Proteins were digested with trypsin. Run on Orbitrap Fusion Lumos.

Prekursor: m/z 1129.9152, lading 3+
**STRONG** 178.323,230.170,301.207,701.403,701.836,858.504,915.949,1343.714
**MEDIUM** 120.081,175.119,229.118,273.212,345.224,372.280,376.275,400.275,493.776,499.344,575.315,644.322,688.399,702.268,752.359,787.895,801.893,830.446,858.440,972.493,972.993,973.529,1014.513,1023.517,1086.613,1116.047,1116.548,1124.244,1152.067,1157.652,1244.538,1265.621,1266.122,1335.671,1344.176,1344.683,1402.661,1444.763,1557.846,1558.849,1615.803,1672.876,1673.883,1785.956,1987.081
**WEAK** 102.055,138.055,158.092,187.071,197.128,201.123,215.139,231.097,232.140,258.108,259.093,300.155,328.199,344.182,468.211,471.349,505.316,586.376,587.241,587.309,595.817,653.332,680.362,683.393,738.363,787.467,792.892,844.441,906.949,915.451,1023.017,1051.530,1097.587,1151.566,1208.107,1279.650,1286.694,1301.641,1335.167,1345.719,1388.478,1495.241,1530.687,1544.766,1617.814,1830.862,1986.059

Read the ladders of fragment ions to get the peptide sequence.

The precursor appears at m/z 1129.9152 with charge 3+; its neutral mass is 3386.724 Da.

y ladder from the C-terminus, baseline water + proton = 19.018:
y1 175.119: +156.101 = R
y2 232.140: +57.021 = G
y3 345.224: +113.084 = L/I
y5 575.315: +230.091 = a gap that may be E + T, or M + V (this step gives no order)
y6 688.399: +113.084 = L/I
y7 787.467: +99.068 = V
y8 858.504: +71.037 = A
y9 973.529: +115.025 = D
y10 1086.613: +113.084 = L/I
y11 1157.652: +71.039 = A
y12 1286.694: +129.042 = E
y13 1343.714: +57.020 = G
y14 1444.763: +101.049 = T
y15 1557.846: +113.083 = L/I
y16 1672.876: +115.030 = D
y17 1785.956: +113.080 = L/I
y19 1986.059: +200.103 = a gap that may be L/I + S, or T + V (this step gives no order)
From the last y ion up to MH+: 1401.67 = a gap (residues unknown)

For the b series, read from the N-terminus and start from a proton (1.007):
b1 301.207: +300.200 = A with the terminal +229.16
b2 400.275: +99.068 = V
b3 499.344: +99.069 = V
b4 586.376: +87.032 = S
b5 701.403: +115.027 = D
b6 830.446: +129.043 = E
b? 1402.661: +572.215 = a gap (residues unknown)

What the steps support is (tmt)-AVVSDE<gap 572.215><gap 200.103>LDLTGEALDAVL<gap 230.091>LGR; they leave the rest open. Mass does not tell L from I, so L stands for either.

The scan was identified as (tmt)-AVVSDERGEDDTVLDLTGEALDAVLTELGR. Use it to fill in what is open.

- RGEDD: calculated 572.219, observed 572.215
- TV: calculated 200.116, observed 200.103
- TE: calculated 230.090, observed 230.091
Its calculated mass is 3386.726 Da, and the precursor gives 3386.724.

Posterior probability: 99%
Ion assignments: 102.055 (imm E) | 158.092 (y1-NH3) | 175.119 (y1) | 187.071 (int. GE) | 197.128 (int. LT-H2O) | 201.123 (int. TV) | 215.139 (int. LT) | 229.118 (int. LD) | 230.170 (intact tag) | 231.097 (int. TE) | 232.140 (y2) | 258.108 (int. GEA) | 273.212 (a1) | 300.155 (int. ALD) | 301.207 (b1) | 328.199 (y3-NH3) | 344.182 (int. LTE) | 345.224 (y3) | 372.280 (a2) | 400.275 (b2) | 471.349 (a3) | 493.776 (b7++) | 499.344 (b3) | 575.315 (y5) | 586.376 (b4) | 644.322 (b10++) | 683.393 (b5-H2O) | 688.399 (y6) | 701.403 (b5) | 701.836 (b11++) | 752.359 (b12++) | 787.467 (y7) | 792.892 (b13-H2O++) | 801.893 (b13++) | 830.446 (b6) | 858.440 (b14++) | 858.504 (y8) | 906.949 (b15-H2O++) | 915.949 (b15++) | 972.493 (b16++) | 972.993 (b16++ isotope) | 973.529 (y9) | 1023.017 (b17++) | 1051.530 (b18++) | 1086.613 (y10) | 1116.047 (b19++) | 1116.548 (b19++ isotope) | 1124.244 (precursor-NH3+++) | 1151.566 (b20++) | 1152.067 (b20++ isotope) | 1157.652 (y11) | 1208.107 (b21++) | 1265.621 (b22++) | 1266.122 (b22++ isotope) | 1279.650 (y24++) | 1286.694 (y12) | 1335.167 (y25-H2O++) | 1335.671 (y25-H2O++ isotope) | 1343.714 (y13) | 1344.176 (y25++) | 1344.683 (y25++ isotope) | 1402.661 (b11) | 1444.763 (y14) | 1557.846 (y15) | 1558.849 (y15 isotope) | 1672.876 (y16) | 1673.883 (y16 isotope) | 1785.956 (y17) | 1986.059 (y19)